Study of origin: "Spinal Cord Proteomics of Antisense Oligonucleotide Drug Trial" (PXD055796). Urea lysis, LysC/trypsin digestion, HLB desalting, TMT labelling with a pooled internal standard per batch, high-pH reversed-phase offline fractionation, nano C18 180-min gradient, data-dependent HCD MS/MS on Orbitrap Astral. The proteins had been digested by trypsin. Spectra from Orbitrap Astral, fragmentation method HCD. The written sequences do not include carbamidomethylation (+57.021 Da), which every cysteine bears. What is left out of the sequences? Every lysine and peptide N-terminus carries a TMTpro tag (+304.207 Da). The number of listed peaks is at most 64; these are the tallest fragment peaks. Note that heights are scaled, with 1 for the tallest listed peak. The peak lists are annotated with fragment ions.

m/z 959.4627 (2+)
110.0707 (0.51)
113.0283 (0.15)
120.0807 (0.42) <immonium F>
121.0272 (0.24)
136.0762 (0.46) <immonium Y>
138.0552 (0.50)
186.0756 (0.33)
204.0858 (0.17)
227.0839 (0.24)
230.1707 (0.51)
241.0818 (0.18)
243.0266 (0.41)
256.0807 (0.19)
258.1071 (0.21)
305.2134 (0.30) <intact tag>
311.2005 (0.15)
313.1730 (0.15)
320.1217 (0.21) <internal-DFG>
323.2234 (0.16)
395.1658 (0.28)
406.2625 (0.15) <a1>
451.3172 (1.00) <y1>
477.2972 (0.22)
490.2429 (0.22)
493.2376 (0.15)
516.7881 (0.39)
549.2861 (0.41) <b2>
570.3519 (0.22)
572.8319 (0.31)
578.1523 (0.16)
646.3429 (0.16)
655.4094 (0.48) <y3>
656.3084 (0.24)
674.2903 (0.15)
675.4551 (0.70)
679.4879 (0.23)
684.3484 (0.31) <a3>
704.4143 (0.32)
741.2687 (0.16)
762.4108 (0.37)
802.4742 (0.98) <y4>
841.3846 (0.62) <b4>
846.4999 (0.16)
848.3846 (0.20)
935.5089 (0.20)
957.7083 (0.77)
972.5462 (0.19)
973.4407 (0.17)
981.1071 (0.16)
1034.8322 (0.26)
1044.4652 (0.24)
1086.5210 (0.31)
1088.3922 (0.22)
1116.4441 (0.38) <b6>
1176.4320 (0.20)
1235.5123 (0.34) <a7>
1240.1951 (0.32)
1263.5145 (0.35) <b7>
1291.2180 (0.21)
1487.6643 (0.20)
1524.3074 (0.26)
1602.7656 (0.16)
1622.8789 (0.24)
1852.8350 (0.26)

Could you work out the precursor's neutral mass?
Mass (neutral) 1916.911 Da, computed as (m/z − 1.00728) × 2.

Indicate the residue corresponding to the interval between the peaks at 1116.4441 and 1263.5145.
The gap is 147.0704, which matches phenylalanine (F), residue mass 147.0684.

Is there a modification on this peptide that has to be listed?
No modifications to list.

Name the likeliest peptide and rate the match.
EDYECDFGFK [almost certain]

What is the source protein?
Sortilin-related receptor (SORL1, Q92673), residues 680 to 689.